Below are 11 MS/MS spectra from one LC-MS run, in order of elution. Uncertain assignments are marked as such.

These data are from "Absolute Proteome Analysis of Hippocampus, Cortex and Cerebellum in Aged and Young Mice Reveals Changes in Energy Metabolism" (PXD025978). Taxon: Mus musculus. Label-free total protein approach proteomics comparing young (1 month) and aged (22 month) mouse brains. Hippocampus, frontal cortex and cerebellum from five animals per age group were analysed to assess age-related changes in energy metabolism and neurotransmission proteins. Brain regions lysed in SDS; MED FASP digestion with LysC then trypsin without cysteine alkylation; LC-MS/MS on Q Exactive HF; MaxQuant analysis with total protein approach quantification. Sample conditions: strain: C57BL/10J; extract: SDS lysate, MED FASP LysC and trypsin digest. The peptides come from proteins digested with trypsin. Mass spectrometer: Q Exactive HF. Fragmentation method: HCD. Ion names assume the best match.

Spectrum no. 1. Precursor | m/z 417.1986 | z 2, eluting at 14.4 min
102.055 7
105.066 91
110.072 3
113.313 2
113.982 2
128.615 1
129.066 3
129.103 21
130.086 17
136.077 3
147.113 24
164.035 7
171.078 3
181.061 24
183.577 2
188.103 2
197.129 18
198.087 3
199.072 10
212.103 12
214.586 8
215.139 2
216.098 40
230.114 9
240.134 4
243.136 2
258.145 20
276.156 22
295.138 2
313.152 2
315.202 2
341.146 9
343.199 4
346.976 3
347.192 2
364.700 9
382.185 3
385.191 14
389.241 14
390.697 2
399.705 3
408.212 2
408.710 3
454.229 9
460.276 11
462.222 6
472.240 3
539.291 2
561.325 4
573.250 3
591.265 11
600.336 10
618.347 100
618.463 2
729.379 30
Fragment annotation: 147.113 (y1 +K), 276.156 (y2 +E), 347.192 (y3 +A), 462.222 (y4 +D), 591.265 (y5 +E), 243.136 (b2 +EI), 129.103 (y1-H2O), 130.086 (y1-NH3), 258.145 (y2-H2O), 573.250 (y5-H2O), 102.055 (a1), 215.139 (a2)
First choice: EIEDAEK [weak, 45%]; else ELEDAEK [weak, 45%]
Leucine and isoleucine cannot be told apart here.

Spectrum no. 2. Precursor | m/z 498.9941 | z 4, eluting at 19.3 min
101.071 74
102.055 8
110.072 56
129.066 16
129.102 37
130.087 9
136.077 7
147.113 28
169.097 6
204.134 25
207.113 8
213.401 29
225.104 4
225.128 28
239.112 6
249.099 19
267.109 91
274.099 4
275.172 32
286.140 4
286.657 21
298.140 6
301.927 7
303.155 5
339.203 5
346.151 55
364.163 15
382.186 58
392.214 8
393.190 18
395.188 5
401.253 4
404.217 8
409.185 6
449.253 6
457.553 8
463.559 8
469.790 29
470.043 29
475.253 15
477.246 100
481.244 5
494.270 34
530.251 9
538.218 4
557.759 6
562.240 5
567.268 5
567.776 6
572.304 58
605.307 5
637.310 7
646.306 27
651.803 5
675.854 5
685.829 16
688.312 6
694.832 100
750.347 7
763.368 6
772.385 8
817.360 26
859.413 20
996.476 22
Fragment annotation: 147.113 (y1 +K), 204.134 (y2 +G), 275.172 (y3 +A), 404.217 (y4 +E), 475.253 (y5 +A), 572.304 (y6 +P), 286.657 (y6²⁺), 772.385 (y8 +AE), 859.413 (y9 +S), 996.476 (y10 +H), 567.268 (y11²⁺ +H), 646.306 (y13²⁺ +SA), 694.832 (y14²⁺ +P), 463.559 (y14³⁺), 267.109 (b2 +HE), 364.163 (b3 +P), 477.246 (b4 +L), 605.307 (b5 +Q), 303.155 (b5²⁺), 567.776 (b10²⁺), 129.102 (y1-H2O), 130.087 (y1-NH3), 685.829 (y14-H2O²⁺), 750.347 (y15-NH3²⁺), 249.099 (b2-H2O), 346.151 (b3-H2O), 239.112 (a2), 449.253 (a4), 129.066 (internal AG), 169.097 (internal PA), 298.140 (internal AEP), 339.203 (internal PLQ), 393.190 (internal PSAH), 530.251 (internal PSAHH), 101.071 (immonium Q), 102.055 (immonium E), 110.072 (immonium H)
First choice: HEPLQPSAHHSAEPAEAGK [very strong, 99%]
Mods: none; Calculated mass: 1991.9450 Da; Taxon: Mus musculus

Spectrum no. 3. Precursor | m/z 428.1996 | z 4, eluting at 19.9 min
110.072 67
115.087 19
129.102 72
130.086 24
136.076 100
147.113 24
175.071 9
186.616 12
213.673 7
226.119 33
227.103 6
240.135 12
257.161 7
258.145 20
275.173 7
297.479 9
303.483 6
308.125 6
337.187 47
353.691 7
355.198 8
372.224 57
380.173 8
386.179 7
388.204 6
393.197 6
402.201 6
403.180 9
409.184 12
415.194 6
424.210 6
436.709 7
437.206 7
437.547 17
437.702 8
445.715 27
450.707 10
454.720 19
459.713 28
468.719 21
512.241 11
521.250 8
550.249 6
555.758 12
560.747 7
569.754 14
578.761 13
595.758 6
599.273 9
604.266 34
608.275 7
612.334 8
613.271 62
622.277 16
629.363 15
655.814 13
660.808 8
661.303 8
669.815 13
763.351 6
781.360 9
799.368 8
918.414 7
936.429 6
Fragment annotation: nothing assigned
First choice: unassigned

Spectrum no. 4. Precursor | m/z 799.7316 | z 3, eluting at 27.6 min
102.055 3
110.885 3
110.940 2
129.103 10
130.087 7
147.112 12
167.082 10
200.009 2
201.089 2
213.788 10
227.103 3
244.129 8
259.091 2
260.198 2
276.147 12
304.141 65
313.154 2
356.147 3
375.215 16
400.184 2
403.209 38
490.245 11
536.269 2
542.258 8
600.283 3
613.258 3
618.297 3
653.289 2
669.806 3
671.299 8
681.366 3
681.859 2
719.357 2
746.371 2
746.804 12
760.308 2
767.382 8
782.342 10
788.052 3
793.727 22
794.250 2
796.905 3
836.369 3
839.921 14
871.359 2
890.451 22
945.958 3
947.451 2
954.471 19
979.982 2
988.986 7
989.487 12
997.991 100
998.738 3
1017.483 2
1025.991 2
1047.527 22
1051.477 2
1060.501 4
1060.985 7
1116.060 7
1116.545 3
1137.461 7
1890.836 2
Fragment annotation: nothing assigned
First choice: not identified

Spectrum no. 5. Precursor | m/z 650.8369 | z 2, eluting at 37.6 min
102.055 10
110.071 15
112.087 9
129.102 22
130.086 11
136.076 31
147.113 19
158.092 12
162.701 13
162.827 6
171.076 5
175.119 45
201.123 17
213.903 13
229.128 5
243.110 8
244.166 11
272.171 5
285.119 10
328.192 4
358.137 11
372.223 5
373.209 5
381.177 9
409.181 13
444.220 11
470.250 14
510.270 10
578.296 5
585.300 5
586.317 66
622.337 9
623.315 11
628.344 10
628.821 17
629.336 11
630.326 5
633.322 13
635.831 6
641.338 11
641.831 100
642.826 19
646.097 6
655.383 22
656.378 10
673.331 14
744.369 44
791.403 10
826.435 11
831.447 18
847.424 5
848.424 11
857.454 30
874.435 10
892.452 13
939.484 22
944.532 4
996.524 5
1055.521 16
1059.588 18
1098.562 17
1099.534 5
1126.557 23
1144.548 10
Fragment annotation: 175.119 (y1 +R), 510.270 (y4 +TYA), 673.331 (y5 +Y), 744.369 (y6 +A), 857.454 (y7 +I), 586.317 (y10²⁺ +SAR), 444.220 (b4), 628.344 (b6 +IA), 791.403 (b7 +Y), 892.452 (b8 +T), 1055.521 (b9 +Y), 1126.557 (b10 +A), 158.092 (y1-NH3), 229.128 (y2-NH3), 996.524 (y8-NH3), 874.435 (b8-H2O), 102.055 (a1), 1098.562 (a10), 641.831 (parent-H2O²⁺), 112.087 (immonium R-NH3), 136.076 (immonium Y)
First choice: ESARIAYTYAR [very strong, 99%]
Mods: none; Calculated mass: 1299.6571 Da; Taxon: Mus musculus

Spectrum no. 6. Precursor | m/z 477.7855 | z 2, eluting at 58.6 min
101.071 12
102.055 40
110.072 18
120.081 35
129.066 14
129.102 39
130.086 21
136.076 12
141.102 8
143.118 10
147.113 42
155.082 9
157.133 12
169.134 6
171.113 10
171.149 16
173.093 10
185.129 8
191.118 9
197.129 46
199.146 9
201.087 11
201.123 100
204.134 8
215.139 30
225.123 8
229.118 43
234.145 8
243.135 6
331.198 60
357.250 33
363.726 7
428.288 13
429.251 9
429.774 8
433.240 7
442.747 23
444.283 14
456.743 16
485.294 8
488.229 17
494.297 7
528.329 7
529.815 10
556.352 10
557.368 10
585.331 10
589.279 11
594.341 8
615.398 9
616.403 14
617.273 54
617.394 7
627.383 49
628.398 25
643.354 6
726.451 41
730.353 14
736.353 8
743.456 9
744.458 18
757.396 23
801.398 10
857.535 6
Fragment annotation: 147.113 (y1 +K), 357.250 (y3 +PL), 428.288 (y4 +A), 627.383 (y6 +AQ), 726.451 (y7 +V), 363.726 (y7²⁺), 229.118 (b2 +DL), 129.102 (y1-H2O), 130.086 (y1-NH3), 201.123 (a2), 101.071 (immonium Q)
First choice: DLVAQAPLK [strong, 90%]
Mods: none; Calculated mass: 953.5546 Da

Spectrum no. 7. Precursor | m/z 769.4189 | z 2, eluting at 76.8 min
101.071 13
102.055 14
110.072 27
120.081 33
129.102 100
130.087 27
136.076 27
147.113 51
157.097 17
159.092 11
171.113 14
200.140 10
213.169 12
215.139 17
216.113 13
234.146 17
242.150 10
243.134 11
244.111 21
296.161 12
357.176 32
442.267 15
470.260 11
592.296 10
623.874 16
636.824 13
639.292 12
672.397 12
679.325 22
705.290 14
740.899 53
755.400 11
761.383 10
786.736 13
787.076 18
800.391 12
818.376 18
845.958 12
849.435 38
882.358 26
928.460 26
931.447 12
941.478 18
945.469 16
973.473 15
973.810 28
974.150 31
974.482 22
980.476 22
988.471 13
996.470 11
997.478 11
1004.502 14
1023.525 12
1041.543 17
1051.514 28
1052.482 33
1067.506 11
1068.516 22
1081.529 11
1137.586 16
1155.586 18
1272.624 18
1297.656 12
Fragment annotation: nothing assigned
First choice: unidentified
Seems to contain ions of: ADIGIAM[+15.9949]GISGSDVSK [z=2] - 147.113 (y1), 234.146 (y2), 357.176 (b4), 470.260 (b5), 592.296 (y6), 679.325 (y7), 849.435 (y9), 945.469 (b10), 996.470 (y10), 1067.506 (y11)

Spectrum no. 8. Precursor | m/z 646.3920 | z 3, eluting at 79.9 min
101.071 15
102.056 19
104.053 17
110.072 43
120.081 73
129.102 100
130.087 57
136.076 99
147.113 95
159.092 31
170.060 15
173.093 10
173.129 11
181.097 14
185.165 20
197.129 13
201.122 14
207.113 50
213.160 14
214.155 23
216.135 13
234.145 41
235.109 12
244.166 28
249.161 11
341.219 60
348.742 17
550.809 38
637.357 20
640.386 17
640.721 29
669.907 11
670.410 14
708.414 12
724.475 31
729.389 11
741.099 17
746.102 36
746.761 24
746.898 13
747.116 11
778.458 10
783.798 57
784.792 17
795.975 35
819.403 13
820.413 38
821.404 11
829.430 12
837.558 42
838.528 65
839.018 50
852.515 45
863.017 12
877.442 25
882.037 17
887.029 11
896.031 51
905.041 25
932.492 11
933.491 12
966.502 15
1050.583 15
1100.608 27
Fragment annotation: 147.113 (y1 +K), 234.145 (y2 +S), 1100.608 (y10), 550.809 (y10²⁺), 213.160 (b2 +IV), 724.475 (b6), 837.558 (b7 +L), 795.975 (b14²⁺), 852.515 (b15²⁺ +I), 896.031 (b16²⁺ +S), 129.102 (y1-H2O), 130.087 (y1-NH3), 216.135 (y2-H2O), 887.029 (b16-H2O²⁺), 185.165 (a2), 640.386 (parent-H2O³⁺), 640.721 (parent-NH3³⁺), 102.056 (immonium E)
First choice: IVIRELLPNGLRESISK [strong, 90%]
Mods: none; Calculated mass: 1936.1469 Da; Taxon: Mus musculus

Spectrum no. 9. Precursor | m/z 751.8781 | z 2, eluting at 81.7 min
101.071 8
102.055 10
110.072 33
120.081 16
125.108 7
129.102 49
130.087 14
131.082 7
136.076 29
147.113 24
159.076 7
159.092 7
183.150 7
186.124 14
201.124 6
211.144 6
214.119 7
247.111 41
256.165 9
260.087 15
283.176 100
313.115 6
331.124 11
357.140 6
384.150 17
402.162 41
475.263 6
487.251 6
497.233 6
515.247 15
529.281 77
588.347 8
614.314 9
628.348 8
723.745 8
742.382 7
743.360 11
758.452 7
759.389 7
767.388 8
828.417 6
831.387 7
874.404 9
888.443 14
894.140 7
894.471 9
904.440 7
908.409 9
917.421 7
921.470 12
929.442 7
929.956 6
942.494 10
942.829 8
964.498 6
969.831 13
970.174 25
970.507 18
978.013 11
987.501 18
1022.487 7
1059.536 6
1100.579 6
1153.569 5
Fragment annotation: nothing assigned
First choice: unknown

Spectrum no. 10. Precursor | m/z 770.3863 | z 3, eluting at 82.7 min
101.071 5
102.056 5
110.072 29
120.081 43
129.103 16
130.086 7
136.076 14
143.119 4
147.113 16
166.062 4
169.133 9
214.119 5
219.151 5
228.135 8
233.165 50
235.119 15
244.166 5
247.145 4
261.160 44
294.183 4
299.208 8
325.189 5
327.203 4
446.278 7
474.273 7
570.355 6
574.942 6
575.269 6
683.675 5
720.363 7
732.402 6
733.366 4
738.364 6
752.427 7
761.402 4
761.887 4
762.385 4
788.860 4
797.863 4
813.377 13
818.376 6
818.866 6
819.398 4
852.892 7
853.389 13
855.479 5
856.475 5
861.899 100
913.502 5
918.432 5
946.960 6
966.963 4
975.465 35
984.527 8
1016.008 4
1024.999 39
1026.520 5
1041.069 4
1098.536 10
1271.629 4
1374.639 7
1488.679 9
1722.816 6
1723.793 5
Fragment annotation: 147.113 (y1 +K), 294.183 (y2 +F), 855.479 (y6), 984.527 (y7 +E), 1271.629 (y10 +GET), 1374.639 (y11 +C), 1488.679 (y12 +N), 813.377 (y13²⁺ +H), 1722.816 (y14 +P), 861.899 (y14²⁺), 918.432 (y15²⁺ +I), 946.960 (y16²⁺ +G), 975.465 (y17²⁺ +G), 1024.999 (y18²⁺ +V), 1098.536 (y19²⁺ +F), 261.160 (b2 +IF), 474.273 (b5 +VGG), 129.103 (y1-H2O), 130.086 (y1-NH3), 852.892 (y14-H2O²⁺), 853.389 (y14-NH3²⁺), 966.963 (y17-NH3²⁺), 1016.008 (y18-H2O²⁺), 233.165 (a2), 446.278 (a5), 214.119 (internal VGG), 219.151 (internal FV-CO), 228.135 (internal GGI), 235.119 (internal PH), 247.145 (internal FV), 325.189 (internal GGIP), 327.203 (internal VGGI), 102.056 (immonium E), 110.072 (immonium H), 120.081 (immonium F), 136.076 (immonium Y)
First choice: IFVGGIPHNCGETELREYFK [very strong, 99%]
Mods: none; Calculated mass: 2308.1310 Da; Taxon: Mus musculus

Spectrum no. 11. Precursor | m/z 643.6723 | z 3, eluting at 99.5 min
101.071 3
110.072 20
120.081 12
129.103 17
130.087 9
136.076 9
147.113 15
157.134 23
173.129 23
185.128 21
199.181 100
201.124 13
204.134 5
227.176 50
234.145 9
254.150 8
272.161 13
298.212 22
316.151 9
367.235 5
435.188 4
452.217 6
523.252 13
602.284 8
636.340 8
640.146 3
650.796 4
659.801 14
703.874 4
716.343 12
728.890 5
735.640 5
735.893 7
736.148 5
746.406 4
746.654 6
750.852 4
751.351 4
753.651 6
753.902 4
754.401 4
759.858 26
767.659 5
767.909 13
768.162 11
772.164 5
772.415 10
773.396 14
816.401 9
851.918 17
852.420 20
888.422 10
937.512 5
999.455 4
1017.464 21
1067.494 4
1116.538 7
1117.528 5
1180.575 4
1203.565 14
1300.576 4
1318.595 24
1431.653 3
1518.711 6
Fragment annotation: 147.113 (y1 +K), 636.340 (y11²⁺), 201.124 (b2 +VT), 1116.538 (b10), 1203.565 (b11 +S), 129.103 (y1-H2O), 130.087 (y1-NH3), 173.129 (a2), 101.071 (immonium Q)
First choice: VTLSQENTQDSLPLQQK [weak, 45%]